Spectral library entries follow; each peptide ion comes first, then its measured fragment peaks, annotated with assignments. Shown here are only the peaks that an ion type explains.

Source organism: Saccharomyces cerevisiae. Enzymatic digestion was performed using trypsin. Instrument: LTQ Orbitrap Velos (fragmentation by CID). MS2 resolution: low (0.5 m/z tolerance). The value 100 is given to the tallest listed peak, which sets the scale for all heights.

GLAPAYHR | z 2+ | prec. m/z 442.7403
143.10 18 a(2)
171.10 32 b(2)
175.06 14 y(1)
242.23 15 b(3)
312.35 19 y(2)
322.33 100 y(5)++
357.75 41 y(6)++
643.34 48 y(5)
644.42 13 y(5) isotope
Probability correct: 95%

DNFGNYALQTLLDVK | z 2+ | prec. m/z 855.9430
343.37 18 y(3)-H2O
361.31 41 y(3)
474.47 31 y(4)
688.52 57 y(6)
694.46 38 b(6)-NH3
711.51 21 b(6)
741.59 46 y(13)++
765.51 27 b(7)-NH3
816.80 49 y(7)
911.69 21 y(8)-H2O
929.74 100 y(8)
930.77 52 y(8) isotope
1000.73 91 y(9)
1001.83 29 y(9) isotope
1023.66 21 b(9)
1163.95 35 y(10)
1164.87 29 y(10) isotope
1237.70 25 b(11)
1334.71 67 y(12)
Probability correct: 99%

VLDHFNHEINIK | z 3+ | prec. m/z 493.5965
147.15 2 y(1)
185.23 30 a(2)
213.16 8 b(2)
260.22 7 y(2)
374.22 5 y(3)
377.52 6 y(6)++
432.39 9 b(7)++
460.76 16 y(11)+++
465.14 3 b(4)
507.91 6 y(8)++
576.57 27 y(9)++
610.52 12 b(10)++
616.44 17 y(5)
625.14 21 y(10)-H2O++ or y(10)-NH3++
634.07 100 y(10)++
681.83 8 y(11)-NH3++ or y(11)-H2O++
690.68 31 y(11)++
726.46 4 b(6)
867.55 3 y(7)
Probability correct: 99%